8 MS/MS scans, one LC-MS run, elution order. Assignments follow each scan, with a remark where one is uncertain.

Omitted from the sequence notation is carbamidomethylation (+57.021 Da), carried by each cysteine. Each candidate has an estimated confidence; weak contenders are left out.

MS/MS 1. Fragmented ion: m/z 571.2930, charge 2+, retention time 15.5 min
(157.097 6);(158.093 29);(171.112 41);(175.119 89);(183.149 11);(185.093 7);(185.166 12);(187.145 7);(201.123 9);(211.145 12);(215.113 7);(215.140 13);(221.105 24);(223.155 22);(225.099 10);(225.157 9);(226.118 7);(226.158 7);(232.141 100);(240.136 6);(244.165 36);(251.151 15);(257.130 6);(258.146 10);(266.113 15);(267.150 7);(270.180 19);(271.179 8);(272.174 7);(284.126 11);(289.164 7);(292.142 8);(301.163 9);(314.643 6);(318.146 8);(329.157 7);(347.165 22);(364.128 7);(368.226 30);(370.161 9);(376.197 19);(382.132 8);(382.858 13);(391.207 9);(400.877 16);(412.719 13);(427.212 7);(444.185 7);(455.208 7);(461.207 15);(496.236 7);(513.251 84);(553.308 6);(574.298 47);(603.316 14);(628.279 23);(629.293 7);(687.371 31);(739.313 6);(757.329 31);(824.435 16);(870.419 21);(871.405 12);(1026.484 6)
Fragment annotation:
158.093: y(1)-17
171.112: b(2)
175.119: y(1)
215.113: y(2)-17
223.155: internal HI-28
232.141: y(2)
251.151: internal HI
318.146: b(3)
329.157: y(3)-18
347.165: y(3)
391.207: b(4)-64
412.719: y(7)^2
427.212: a(4)
444.185: y(4)-17
455.208: b(4)
461.207: y(4)
513.251: y(9)-17^2
574.298: y(5)
687.371: y(6)
824.435: y(7)
Likeliest peptide: VAM(ox)HILNN(deam)GR, firm
Observed mass: 1140.571 Da
Residues whose order the peaks leave open: V1-A2

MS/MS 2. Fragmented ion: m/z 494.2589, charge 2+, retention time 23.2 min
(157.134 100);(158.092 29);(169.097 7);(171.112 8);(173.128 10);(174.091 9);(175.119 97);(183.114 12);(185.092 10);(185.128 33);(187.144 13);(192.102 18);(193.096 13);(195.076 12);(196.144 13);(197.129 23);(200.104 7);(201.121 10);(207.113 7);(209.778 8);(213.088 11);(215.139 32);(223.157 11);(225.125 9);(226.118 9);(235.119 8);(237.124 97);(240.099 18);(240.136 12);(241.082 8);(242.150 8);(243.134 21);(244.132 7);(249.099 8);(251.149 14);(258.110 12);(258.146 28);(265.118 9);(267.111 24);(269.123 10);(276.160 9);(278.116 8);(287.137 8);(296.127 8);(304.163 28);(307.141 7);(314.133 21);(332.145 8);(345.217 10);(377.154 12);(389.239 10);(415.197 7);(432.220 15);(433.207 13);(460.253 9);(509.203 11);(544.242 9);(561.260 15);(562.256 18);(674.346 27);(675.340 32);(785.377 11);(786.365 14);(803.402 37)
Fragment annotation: nothing assigned
Likeliest peptide: no reliable match
Observed mass: 986.503 Da

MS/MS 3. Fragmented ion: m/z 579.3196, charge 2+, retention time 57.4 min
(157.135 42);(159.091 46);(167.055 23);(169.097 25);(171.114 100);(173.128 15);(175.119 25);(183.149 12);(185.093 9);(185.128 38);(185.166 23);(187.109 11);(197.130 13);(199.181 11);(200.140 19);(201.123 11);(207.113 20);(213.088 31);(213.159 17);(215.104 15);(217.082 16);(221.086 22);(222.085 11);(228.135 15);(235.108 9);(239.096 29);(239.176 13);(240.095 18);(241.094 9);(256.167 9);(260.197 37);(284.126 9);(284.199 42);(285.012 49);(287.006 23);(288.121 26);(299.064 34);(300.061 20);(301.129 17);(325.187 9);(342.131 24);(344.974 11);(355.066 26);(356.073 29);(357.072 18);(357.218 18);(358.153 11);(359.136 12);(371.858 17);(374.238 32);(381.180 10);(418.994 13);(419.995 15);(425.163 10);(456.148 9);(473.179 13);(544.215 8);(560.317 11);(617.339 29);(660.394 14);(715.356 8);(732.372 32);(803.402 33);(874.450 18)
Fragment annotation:
159.091: imm(W)
171.114: b(2)
256.167: internal LAA
260.197: y(2)
284.199: b(3)
357.218: y(3)-17
358.153: internal GWN
359.136: internal N(deam)GW
374.238: y(3)
473.179: internal N(deam)GWN
560.317: y(4)
617.339: y(5)
732.372: y(6)
803.402: y(7)
874.450: y(8)
Likeliest peptide: AVLAAN(deam)GWNLK, firm
Observed mass: 1156.625 Da
Residues whose order the peaks leave open: A1-V2, L10-K11

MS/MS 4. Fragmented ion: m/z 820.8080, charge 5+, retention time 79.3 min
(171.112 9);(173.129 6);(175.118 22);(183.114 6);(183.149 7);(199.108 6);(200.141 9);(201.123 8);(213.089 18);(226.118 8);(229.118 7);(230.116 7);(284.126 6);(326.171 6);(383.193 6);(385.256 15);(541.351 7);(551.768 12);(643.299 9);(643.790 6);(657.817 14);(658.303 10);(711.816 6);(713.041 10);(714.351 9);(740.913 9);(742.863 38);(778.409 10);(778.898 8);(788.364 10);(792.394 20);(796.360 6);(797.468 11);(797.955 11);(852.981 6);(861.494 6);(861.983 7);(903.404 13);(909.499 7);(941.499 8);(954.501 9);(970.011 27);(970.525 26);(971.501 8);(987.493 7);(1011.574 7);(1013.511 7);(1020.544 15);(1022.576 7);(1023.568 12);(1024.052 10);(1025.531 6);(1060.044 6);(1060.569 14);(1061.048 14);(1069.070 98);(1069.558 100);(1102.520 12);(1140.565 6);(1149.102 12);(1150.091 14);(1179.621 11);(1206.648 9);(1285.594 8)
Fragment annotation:
175.118: y(1)
183.114: b(2)-17
200.141: b(2)
326.171: internal PDL
383.193: internal PDLG
385.256: y(3)
541.351: y(4)
713.041: y(18)^3
740.913: y(12)^2
796.360: b(16)^2
797.468: y(13)^2
852.981: y(14)-17^2
861.494: y(14)^2
909.499: y(7)-17
941.499: y(15)^2
970.011: y(16)^2
1020.544: y(17)^2
1022.576: y(8)-17
1060.044: y(18)-18^2
1069.070: y(18)^2
1140.565: y(19)-17^2
Likeliest peptide: KAP(ox)DAGGCLHADPDLGVLCPTGCQLQEALLQQERPIR, speculative; alternatively KAPDAGGCLHADP(ox)DLGVLCPTGCQLQEALLQQERPIR, speculative
Positional isomers that this scan does not fully resolve.
Observed mass: 4099.004 Da

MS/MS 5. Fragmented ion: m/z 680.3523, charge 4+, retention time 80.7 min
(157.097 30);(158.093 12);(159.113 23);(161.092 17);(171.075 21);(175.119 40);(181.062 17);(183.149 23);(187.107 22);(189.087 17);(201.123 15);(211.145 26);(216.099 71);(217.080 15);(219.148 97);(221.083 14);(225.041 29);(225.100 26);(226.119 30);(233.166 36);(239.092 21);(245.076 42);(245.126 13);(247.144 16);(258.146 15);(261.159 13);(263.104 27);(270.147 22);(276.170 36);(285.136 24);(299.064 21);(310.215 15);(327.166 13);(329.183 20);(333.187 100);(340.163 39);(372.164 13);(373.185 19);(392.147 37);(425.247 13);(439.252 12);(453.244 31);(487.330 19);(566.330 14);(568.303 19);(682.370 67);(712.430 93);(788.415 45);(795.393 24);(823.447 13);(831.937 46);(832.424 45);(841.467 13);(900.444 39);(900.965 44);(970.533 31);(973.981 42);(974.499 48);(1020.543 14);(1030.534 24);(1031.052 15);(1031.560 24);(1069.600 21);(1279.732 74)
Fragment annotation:
157.097: b(2)
158.093: y(1)-17
175.119: y(1)
216.099: y(4)-17^2
245.126: y(2)-17
258.146: b(3)
327.166: b(4)-18
329.183: internal SQI
333.187: y(3)
372.164: internal FHS
373.185: internal RDT
682.370: y(12)^2
788.415: y(14)^2
795.393: y(7)
831.937: y(15)^2
900.444: y(16)^2
973.981: y(17)^2
1030.534: y(18)^2
Likeliest peptide: GVTSVSQIFHSPDLAIRDTFVN(deam)ASR, good
Observed mass: 2717.380 Da
Residues whose order the peaks leave open: G1-V2, S4-Q7, P12-D13, L14-D18, T19-N22, A23-S24

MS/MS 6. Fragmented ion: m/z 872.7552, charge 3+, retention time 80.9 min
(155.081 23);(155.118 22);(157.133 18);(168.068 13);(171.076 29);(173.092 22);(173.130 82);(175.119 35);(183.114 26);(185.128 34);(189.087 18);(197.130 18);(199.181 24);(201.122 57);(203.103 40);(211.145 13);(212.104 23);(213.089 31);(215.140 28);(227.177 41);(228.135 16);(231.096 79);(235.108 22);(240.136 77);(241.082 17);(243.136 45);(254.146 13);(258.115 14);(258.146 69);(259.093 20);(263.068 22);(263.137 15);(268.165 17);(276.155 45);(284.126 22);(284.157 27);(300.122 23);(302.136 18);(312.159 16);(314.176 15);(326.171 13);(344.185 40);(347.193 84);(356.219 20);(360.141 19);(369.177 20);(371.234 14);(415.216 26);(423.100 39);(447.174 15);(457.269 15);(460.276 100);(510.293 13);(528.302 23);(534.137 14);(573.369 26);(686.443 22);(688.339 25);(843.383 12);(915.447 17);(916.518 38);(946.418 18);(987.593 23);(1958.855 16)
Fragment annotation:
173.130: a(2)
183.114: b(2)-18
201.122: b(2)
258.146: y(2)-18
276.155: y(2)
284.157: b(3)-18
302.136: internal ATE
347.193: y(3)
356.219: internal ELI
360.141: internal TEE
415.216: internal ATEL
423.100: internal CM(ox)D
447.174: internal STEE
460.276: y(4)
573.369: y(5)
686.443: y(6)
688.339: b(6)
843.383: y(14)^2
916.518: y(8)
Likeliest peptide: ISTEEKLEECM(ox)DFATELILAEK isolated at M+1, good
Observed mass: 2615.244 Da (M+1 peak)
Residues whose order the peaks leave open: I1-S2, T3-K6, L7-E8, E9-A14, T15-E16, E21-K22

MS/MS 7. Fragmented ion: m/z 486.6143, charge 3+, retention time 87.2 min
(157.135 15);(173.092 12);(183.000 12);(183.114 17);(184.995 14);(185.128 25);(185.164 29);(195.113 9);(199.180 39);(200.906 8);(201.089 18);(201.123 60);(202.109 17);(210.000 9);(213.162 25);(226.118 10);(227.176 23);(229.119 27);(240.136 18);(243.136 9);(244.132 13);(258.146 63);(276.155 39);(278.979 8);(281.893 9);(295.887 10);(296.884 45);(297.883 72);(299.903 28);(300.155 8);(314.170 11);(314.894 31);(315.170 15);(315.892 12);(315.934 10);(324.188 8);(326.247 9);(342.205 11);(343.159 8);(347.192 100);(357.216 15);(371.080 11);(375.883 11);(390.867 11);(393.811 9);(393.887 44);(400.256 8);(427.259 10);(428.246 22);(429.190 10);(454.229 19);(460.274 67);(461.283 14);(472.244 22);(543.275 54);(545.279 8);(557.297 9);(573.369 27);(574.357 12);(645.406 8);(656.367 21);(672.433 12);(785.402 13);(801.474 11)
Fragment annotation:
157.135: internal AI-28
173.092: internal AE-28
185.128: internal AI
185.164: internal VL-28
199.180: internal LI-28
201.089: internal AE
201.123: a(2)
213.162: internal VL
227.176: internal LI
229.119: b(2)
243.136: internal IE
244.132: internal KD
258.146: y(2)-18
276.155: y(2)
300.155: internal DAI
314.170: internal AIE
326.247: internal VLI
342.205: internal IEV
347.192: y(3)
357.216: b(3)
427.259: internal LIAE
454.229: b(4)-18
460.274: y(4)
472.244: b(4)
543.275: b(5)
573.369: y(5)
656.367: b(6)
672.433: y(6)
785.402: b(7)
801.474: y(7)
Likeliest peptide: DLKDAIEVLIAEK isolated at M+1, firm
Observed mass: 1456.821 Da (M+1 peak)
Residues whose order the peaks leave open: D1-L2, E12-K13

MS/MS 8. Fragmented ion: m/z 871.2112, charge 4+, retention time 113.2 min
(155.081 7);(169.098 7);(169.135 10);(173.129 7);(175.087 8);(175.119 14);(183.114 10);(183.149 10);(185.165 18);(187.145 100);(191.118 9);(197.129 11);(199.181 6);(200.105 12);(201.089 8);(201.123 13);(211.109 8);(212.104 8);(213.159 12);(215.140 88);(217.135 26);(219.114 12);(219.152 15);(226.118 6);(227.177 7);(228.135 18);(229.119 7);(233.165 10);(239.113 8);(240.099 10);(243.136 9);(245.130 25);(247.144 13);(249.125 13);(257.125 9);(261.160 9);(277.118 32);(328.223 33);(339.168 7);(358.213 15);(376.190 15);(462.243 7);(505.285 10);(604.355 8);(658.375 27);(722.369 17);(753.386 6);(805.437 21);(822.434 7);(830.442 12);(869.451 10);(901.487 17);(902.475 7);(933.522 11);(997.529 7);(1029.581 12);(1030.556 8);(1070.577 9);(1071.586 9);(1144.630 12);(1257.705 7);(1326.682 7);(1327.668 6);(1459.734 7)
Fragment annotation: nothing assigned
Likeliest peptide: unassigned
Observed mass: 3480.816 Da

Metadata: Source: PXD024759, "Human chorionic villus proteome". organism=Homo sapiens. Experimental condition: material: chorionic villus. Proteolysis: trypsin. MS used: Q Exactive.